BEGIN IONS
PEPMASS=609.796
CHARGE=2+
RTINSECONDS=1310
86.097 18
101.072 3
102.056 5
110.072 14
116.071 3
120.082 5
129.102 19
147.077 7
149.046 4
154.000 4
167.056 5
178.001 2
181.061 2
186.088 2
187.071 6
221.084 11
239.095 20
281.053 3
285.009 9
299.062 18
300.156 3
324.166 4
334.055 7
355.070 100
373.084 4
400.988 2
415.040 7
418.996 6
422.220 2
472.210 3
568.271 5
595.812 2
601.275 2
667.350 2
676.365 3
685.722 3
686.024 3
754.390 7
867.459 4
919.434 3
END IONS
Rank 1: GEIAEEAAEKAT
Confidence in the match: 60%
Precursor neutral mass: 1217.577 Da
Fragment annotation: [(86.097, "imm L/I"), (102.056, "y1-H2O"), (187.071, "b2"), (300.156, "b3"), (601.275, "prec-NH3²⁺"), (919.434, "y9")]

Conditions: Species of origin: Homo sapiens. No protease step here; the peptides were measured undigested. Spectra were acquired on Q Exactive HF.